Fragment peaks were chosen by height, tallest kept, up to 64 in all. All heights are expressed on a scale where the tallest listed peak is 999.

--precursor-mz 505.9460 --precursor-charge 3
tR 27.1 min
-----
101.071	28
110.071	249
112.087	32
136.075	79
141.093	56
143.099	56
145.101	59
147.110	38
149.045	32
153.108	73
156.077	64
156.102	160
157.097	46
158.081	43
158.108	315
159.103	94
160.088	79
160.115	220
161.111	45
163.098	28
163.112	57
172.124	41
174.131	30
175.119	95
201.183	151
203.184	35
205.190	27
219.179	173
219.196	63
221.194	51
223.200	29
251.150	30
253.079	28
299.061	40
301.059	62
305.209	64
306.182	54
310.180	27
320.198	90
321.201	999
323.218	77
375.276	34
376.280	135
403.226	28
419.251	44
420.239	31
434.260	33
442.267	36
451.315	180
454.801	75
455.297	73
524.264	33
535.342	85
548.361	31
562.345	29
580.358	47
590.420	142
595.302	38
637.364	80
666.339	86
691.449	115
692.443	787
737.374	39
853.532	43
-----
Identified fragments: 101.07: imm Q, 110.07: imm H, 251.15: b2, 451.32: y1, 524.26: b4, 562.35: y2-H2O, 580.36: y2, 595.30: b5, 666.34: b6, 737.37: b7
Peptide call: HLC(cam)LAAAAQEK(itraq8) (85%)
PTMs: carbamidomethylation on C3 and an iTRAQ 8-plex tag on K11 | Share of listed intensity explained: 12% | Backbone bonds with an ion: 7 of 10 | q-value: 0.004 | Precursor neutral mass: 1514.816 Da | Residues the ladder does not order: H1-L2, C3-L4, A8-Q9

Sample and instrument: Material from Penaeus vannamei was analysed. The sample: material: hepatopancreas; treatment: white spot syndrome virus infection; time: 12 h post infection. The enzyme used for digestion was trypsin. Recorded on Q Exactive HF.